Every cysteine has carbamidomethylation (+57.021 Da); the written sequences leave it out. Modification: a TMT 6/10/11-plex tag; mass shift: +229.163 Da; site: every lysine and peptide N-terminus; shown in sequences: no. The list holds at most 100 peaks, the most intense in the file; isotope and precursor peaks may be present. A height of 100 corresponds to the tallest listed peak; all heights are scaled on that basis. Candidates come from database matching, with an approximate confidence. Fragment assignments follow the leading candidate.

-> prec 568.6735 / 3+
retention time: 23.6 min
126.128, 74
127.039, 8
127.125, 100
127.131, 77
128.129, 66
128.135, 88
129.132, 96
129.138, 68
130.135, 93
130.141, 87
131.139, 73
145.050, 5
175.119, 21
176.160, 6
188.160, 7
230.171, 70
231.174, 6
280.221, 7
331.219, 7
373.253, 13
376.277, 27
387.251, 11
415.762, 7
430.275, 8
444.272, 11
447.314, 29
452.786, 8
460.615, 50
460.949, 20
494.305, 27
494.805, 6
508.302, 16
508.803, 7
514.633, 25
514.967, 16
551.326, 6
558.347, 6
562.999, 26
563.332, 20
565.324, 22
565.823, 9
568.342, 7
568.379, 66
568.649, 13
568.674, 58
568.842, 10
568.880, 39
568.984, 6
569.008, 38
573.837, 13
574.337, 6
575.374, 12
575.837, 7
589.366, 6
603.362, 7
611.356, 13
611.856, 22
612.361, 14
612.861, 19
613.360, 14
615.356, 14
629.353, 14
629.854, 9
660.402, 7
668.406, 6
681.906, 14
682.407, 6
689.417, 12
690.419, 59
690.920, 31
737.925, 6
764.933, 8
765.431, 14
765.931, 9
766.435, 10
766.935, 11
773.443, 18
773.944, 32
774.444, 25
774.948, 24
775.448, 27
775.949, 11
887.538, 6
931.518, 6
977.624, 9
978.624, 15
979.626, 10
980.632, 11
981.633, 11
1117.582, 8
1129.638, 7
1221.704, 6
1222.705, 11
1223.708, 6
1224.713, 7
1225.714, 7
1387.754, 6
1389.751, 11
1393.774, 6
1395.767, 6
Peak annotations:
126.13	tag reporter
127.13	tag reporter
127.13	tag reporter
128.13	tag reporter
128.14	tag reporter
129.13	tag reporter
129.14	tag reporter
130.14	tag reporter
130.14	tag reporter
131.14	tag reporter
230.17	cleaved tag
231.17	cleaved tag isotope
376.28	y1
387.25	b3 2+
415.76	b4 2+
444.27	b5 2+
447.31	y2
508.30	b6 2+
508.80	b6 2+ isotope
558.35	y3-NH3
563.00	precursor-NH3 3+
563.33	precursor-NH3 3+ isotope
565.32	b7 2+
565.82	b7 2+ isotope
568.67	precursor 3+
575.37	y3
629.35	b8 2+
629.85	b8 2+ isotope
689.42	y4
887.54	b5
931.52	y7
1117.58	y9
1129.64	b7
Best match: KGEGGQNQAK (confidence 99%)
Theoretical neutral mass: 1702.9935 Da
Error: +3.1 ppm
Intensity explained: 55%
Protein: Ribosome-binding protein 1 (Rrbp1, Q99PL5)
Observed mass: 1702.999 Da
Residues whose order the peaks leave open: G2-E3

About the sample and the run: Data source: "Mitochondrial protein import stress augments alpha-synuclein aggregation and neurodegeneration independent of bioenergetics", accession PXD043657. The specimen is from Mus musculus. Experimental condition: material: spinal cord, Triton X-100 insoluble fraction; extract: 0.5% Triton X-100 insoluble fraction. enzyme=trypsin. Run on Orbitrap Fusion Lumos.